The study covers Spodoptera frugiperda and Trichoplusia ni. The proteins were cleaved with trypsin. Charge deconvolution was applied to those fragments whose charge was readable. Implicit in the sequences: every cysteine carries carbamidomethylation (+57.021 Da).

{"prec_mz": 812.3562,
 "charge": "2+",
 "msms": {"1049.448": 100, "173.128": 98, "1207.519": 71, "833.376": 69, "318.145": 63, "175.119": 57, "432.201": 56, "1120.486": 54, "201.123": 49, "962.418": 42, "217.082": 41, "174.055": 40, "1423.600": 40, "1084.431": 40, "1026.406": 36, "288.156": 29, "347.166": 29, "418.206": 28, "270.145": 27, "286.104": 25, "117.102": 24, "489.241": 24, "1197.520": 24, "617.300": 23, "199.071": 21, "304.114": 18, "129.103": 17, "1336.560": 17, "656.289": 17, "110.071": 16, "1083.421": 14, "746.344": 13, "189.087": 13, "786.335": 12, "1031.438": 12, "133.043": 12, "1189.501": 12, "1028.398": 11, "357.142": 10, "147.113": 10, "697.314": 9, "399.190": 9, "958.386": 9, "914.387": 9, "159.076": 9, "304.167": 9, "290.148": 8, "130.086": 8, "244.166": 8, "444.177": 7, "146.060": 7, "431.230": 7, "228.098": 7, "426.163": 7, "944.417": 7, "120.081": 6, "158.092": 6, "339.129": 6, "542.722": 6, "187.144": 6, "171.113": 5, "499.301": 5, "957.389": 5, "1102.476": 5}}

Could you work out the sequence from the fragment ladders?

The precursor, m/z 812.3562 with charge state 2+, has neutral mass 1622.698 Da.

The y series goes from the C-terminus, and its starting value is water plus a proton (19.018):
y1 175.119: +156.101 = R
y2 290.148: +115.029 = D
y3 347.166: +57.018 = G
y4 418.206: +71.040 = A
y5 489.241: +71.035 = A
y6 617.300: +128.059 = Q
y7 746.344: +129.044 = E
y8 833.376: +87.032 = S
y9 962.418: +129.042 = E
y10 1049.448: +87.030 = S
y11 1120.486: +71.038 = A
y12 1207.519: +87.033 = S
y13 1336.560: +129.041 = E
y14 1423.600: +87.040 = S
Subtract the last y ion from the whole peptide (MH+): 200.11 = a mass that would fit L/I + S, or T + V

b ions: N-terminus first, starting mass one proton (1.007):
b2 201.123: +200.116 = a mass that would fit L/I + S, or T + V
b3 288.156: +87.033 = S

These steps get as far as [200.116]SESASESEQAAGDR, leaving the gaps open.

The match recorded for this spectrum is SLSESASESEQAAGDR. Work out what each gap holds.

200.116: SL, 200.116 by calculation
The whole peptide comes to 1622.702 Da, against 1622.698 measured.

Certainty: high
Interpreted peaks:
- 175.119: y1 +R
- 290.148: y2 +D
- 347.166: y3 +G
- 418.206: y4 +A
- 489.241: y5 +A
- 617.300: y6 +Q
- 746.344: y7 +E
- 833.376: y8 +S
- 962.418: y9 +E
- 1049.448: y10 +S
- 1120.486: y11 +A
- 1207.519: y12 +S
- 1336.560: y13 +E
- 1423.600: y14 +S
- 201.123: b2 +SL
- 288.156: b3 +S
- 158.092: y1-17
- 1031.438: y10-18
- 1102.476: y11-18
- 270.145: b3-18
- 399.190: b4-18
- 173.128: a2
- 159.076: int SA
- 189.087: int SE-28
- 199.071: int SE-18
- 217.082: int SE
- 286.104: int SES-18
- 304.114: int SES